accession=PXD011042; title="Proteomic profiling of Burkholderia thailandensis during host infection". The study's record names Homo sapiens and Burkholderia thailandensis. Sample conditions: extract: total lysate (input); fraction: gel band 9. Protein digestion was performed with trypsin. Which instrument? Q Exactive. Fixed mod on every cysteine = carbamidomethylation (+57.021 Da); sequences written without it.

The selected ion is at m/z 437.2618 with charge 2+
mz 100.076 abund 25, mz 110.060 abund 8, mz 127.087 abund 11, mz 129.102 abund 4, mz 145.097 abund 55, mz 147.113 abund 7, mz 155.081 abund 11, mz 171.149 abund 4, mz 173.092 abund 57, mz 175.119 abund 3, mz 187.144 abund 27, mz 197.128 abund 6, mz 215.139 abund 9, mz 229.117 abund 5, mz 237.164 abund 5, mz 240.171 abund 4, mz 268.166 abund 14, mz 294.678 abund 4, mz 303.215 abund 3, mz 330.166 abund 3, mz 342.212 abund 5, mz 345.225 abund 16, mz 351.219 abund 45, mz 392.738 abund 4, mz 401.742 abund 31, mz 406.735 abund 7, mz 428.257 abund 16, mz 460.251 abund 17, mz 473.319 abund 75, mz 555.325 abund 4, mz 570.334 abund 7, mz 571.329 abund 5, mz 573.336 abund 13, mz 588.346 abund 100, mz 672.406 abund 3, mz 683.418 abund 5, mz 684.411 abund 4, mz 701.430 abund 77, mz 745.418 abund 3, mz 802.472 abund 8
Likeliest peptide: ATLDGLRK [99%]
PTMs: none
Molecular formula: C37H68N12O12
Calculated monoisotopic mass: 872.5080 Da
Intensity explained: 82%
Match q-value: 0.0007
From protein: Small ribosomal subunit protein uS5 (rpsE, Q2SU44)
Residues: 145-152
Protein's organism: Burkholderia thailandensis
Observed mass: 872.509 Da
Residues the ladder does not order: G5-L6
Labelled peaks: 129.102 -> y1-H2O | 145.097 -> a2 | 147.113 -> y1 | 155.081 -> b2-H2O | 173.092 -> b2 | 187.144 -> internal TL-CO | 197.128 -> internal TL-H2O | 215.139 -> internal TL | 229.117 -> internal LD | 237.164 -> y4^2 | 268.166 -> b3-H2O | 294.678 -> y5^2 | 303.215 -> y2 | 330.166 -> internal TLD | 342.212 -> y6-H2O^2 | 351.219 -> y6^2 | 392.738 -> y7-H2O^2 | 401.742 -> y7^2 | 428.257 -> prec-H2O^2 | 473.319 -> y4 | 570.334 -> y5-H2O | 588.346 -> y5 | 683.418 -> y6-H2O | 701.430 -> y6 | 802.472 -> y7